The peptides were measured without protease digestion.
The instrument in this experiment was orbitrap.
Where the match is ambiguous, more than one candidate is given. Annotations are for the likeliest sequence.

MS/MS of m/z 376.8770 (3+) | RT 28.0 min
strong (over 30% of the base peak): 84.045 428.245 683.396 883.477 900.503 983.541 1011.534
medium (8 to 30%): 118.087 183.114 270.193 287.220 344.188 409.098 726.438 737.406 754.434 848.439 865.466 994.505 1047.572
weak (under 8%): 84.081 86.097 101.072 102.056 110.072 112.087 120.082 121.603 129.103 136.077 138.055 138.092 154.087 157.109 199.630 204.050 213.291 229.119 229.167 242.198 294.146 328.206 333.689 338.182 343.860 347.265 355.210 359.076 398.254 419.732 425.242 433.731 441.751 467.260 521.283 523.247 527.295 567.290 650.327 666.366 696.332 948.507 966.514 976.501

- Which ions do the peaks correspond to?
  [(118.087, "y1 +V"), (270.193, "b2 +RL"), (398.254, "b3 +Q"), (199.630, "b3^2"), (527.295, "b4 +E"), (683.396, "b5 +R"), (754.434, "b6 +A"), (883.477, "b7 +E"), (1011.534, "b8 +Q"), (229.119, "y2-NH3"), (666.366, "b5-NH3"), (333.689, "b5-NH3^2"), (737.406, "b6-NH3"), (865.466, "b7-H2O"), (433.731, "b7-NH3^2"), (994.505, "b8-NH3"), (242.198, "a2"), (726.438, "a6"), (983.541, "a8"), (84.045, "imm E-H2O"), (86.097, "imm L/I"), (101.072, "imm Q"), (102.056, "imm E"), (112.087, "imm R-NH3")]

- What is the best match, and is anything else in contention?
  RLQERAEQV
Chance of being right: 0.99

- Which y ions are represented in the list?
  y1.

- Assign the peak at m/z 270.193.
  Peak m/z 270.193 -> b2: the first 2 residues (RL), charge 1+.

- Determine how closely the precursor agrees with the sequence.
  Error +3.9 ppm vs. calculated m/z 376.8755.